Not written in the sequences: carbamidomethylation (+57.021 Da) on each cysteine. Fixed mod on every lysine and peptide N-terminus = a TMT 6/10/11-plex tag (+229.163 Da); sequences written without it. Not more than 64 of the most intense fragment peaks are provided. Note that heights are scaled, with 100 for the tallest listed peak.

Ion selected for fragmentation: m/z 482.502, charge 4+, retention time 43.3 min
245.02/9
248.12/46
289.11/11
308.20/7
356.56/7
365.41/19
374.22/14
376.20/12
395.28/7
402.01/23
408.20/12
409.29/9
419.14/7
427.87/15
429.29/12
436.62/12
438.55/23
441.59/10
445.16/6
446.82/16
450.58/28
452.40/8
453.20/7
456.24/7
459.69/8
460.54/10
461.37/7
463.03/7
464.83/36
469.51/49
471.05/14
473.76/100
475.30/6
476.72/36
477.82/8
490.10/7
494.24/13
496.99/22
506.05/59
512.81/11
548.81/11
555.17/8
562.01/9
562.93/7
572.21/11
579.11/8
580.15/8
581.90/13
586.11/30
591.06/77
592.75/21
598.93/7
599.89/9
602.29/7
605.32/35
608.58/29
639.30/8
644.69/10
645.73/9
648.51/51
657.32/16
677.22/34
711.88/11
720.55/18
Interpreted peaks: y2 +NR = 289.11, y5 +GIL = 572.21, y9++ = 506.05, y11++ +GI = 591.06, y12++ +D = 648.51, y13++ +G = 677.22, y14++ +S = 720.55
Best match: NGSSGDGIAHTEGILNR
Confidence in the match: confident
Modified residues: only the fixed ones
Formula: C76[13C]4H132N25[15N]O29
Monoisotopic mass: 1925.9758 Da
Protein: Phospholipid phosphatase-related protein type 4 (Plppr4, Q7TME0)
Organism: Mus musculus
Measured neutral mass: 1925.979 Da
Order taken from the database: N1-S3, G7-I8, A9-E12, G13-L15, N16-R17

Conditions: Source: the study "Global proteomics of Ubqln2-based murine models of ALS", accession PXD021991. Species in the dataset: Homo sapiens and Mus musculus. The sample: material: hippocampus; tmt channels: Ubqln2 knockout and wild type littermates mixed; method: TMT10-plex SPS-MS3, Orbitrap Fusion; fraction: 10. Enzymatic digestion was performed using trypsin. Note that fragmentation was by CID. MS2 resolution: low (0.5 m/z tolerance).